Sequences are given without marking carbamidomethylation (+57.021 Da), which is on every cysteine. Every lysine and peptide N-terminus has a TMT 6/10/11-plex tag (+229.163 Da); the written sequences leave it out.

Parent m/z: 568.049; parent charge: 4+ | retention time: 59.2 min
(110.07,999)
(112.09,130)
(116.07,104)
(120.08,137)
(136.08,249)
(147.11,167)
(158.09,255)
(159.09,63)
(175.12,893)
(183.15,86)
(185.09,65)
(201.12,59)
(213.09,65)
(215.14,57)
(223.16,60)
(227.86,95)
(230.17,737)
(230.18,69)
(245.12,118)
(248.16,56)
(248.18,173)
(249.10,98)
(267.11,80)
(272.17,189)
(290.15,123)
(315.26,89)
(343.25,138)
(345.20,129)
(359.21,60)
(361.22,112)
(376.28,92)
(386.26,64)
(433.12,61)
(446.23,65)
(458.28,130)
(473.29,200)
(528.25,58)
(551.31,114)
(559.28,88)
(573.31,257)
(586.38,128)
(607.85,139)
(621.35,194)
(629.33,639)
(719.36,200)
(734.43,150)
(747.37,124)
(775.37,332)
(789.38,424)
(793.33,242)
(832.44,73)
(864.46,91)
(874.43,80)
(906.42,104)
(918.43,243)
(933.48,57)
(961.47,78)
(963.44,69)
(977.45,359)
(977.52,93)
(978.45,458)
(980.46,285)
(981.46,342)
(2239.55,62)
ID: DLDTDEHIKDPIEDR
Probability: 99%
Modifications: only the fixed ones | Share of listed intensity explained: 46% | Cleavages seen: 10 of 14 | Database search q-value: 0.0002 | Neutral mass: 2268.167 Da
Peak identities:
(110.07,999) "Imm-H"
(112.09,130) "Imm-R-NH3"
(116.07,104) "unknown"
(120.08,137) "unknown"
(136.08,249) "unknown"
(147.11,167) "unknown"
(158.09,255) "y_1-NH3"
(159.09,63) "unknown"
(175.12,893) "y_1"
(183.15,86) "unknown"
(185.09,65) "unknown"
(201.12,59) "unknown"
(213.09,65) "unknown"
(215.14,57) "unknown"
(223.16,60) "unknown"
(227.86,95) "unknown"
(230.17,737) "whole tag"
(230.18,69) "unknown"
(245.12,118) "unknown"
(248.16,56) "unknown"
(248.18,173) "unknown"
(249.10,98) "unknown"
(267.11,80) "unknown"
(272.17,189) "unknown"
(290.15,123) "y_2"
(315.26,89) "unknown"
(343.25,138) "unknown"
(345.20,129) "b_1"
(359.21,60) "unknown"
(361.22,112) "unknown"
(376.28,92) "unknown"
(386.26,64) "unknown"
(433.12,61) "unknown"
(446.23,65) "unknown"
(458.28,130) "b_2"
(473.29,200) "unknown"
(528.25,58) "b_7^2"
(551.31,114) "y_7^2"
(559.28,88) "unknown"
(573.31,257) "b_3"
(586.38,128) "internal IKD"
(607.85,139) "y_8^2"
(621.35,194) "unknown"
(629.33,639) "y_5"
(719.36,200) "unknown"
(734.43,150) "unknown"
(747.37,124) "unknown"
(775.37,332) "unknown"
(789.38,424) "b_5"
(793.33,242) "unknown"
(832.44,73) "unknown"
(864.46,91) "unknown"
(874.43,80) "unknown"
(906.42,104) "unknown"
(918.43,243) "b_6"
(933.48,57) "unknown"
(961.47,78) "unknown"
(963.44,69) "unknown"
(977.45,359) "unknown"
(977.52,93) "unknown"
(978.45,458) "unknown"
(980.46,285) "unknown"
(981.46,342) "unknown"
(2239.55,62) "unknown"

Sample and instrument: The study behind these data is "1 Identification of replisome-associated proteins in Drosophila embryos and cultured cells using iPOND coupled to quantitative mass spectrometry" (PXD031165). Taxon: Drosophila melanogaster. Sample conditions: extract: iPOND streptavidin pull-down of EdU-labelled nascent chromatin; multiplexed conditions: EdU pulse and thymidine chase replicates. Proteins were subjected to digestion with trypsin. MS/MS fragmentation: HCD.